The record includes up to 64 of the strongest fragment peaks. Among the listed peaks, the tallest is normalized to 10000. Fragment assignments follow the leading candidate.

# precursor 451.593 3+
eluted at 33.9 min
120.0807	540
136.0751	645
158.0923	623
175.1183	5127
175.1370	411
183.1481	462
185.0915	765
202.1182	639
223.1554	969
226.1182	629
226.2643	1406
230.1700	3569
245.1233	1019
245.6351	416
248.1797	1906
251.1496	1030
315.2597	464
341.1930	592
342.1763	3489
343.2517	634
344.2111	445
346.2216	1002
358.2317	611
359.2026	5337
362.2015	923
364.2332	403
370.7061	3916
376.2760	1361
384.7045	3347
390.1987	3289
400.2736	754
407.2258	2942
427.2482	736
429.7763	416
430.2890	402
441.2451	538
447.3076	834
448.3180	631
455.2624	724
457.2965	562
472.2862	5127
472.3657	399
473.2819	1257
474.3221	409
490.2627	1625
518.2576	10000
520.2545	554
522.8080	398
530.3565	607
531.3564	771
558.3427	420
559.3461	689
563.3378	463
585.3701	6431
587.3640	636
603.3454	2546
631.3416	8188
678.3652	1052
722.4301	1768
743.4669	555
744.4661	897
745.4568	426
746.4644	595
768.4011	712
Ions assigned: y1 (175.1183); y3 (359.2026); y4 (472.2862); y5 (585.3701); y6 (722.4301); b1 (390.1987); b2 (518.2576); b3 (631.3416); b4 (768.4011); b4^2 (384.7045); b5^2 (441.2451); y1-NH3 (158.0923); y2-NH3 (245.1233); y3-H2O (341.1930); y3-NH3 (342.1763); y4-NH3 (455.2624); y8-H2O^2 (473.2819); a1 (362.2015); a2 (490.2627); a3 (603.3454); int(PS) (185.0915); int(LH-CO) (223.1554); int(LH) (251.1496); int(LHL) (364.2332); intact tag (230.1700)
Candidate peptides:
1) [+229.1629]-C[+57.0215]QLHLLPSR, 0.99
Modified residues: a TMT 6/10/11-plex tag on the N-terminus and carbamidomethylation on C1 | Formula: C56[13C]4H102N17[15N]O15S | Calculated mass: 1351.7597 Da | Intensity explained: 69% | Cleavages seen: 7 of 8 | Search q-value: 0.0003 | Organism: Homo sapiens | Observed mass: 1351.757 Da | Order taken from the database: P7-S8

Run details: organism=Homo sapiens. Experimental condition: strain: SaOS-2; material: osteosarcoma cells; tmt mix: MST4 overexpression and empty vector control, three replicates each. For digestion, trypsin was used. Instrument: Orbitrap Fusion, HCD.